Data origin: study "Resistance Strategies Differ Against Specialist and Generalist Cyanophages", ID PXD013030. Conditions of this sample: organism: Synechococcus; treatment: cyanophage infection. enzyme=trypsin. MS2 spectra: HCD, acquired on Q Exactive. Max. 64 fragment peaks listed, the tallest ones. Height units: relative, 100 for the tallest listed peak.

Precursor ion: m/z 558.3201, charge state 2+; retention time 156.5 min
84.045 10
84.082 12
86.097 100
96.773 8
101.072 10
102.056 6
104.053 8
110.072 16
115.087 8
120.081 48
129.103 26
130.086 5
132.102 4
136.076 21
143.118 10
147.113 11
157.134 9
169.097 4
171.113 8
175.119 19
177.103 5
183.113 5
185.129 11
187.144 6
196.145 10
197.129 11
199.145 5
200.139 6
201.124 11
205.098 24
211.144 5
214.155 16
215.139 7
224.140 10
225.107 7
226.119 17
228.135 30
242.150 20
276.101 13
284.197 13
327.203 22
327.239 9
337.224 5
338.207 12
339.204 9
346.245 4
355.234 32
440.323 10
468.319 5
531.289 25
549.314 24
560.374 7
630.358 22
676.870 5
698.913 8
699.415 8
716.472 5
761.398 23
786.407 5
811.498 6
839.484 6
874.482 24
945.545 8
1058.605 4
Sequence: QLLMVGGIER
Estimated probability: 65%
Other contenders: QLLMVGGLER [30%]
Explained peaks under the best match:
ion	m/z
y1+	175.119
y5+	531.289
y6+	630.358
y7+	761.398
y8+	874.482
b2+	242.150
b3+	355.234
b2-H2O+	224.140
b3-H2O+	337.224
b3-NH3+	338.207
a1+	101.072
a2+	214.155
a3+	327.239
parent-H2O++	549.314
int(GI-CO)	143.118
int(GI)	171.113
int(GGI)	228.135
int(VGGI)	327.203
imm E-H2O	84.045
imm L/I	86.097
imm E	102.056
imm M	104.053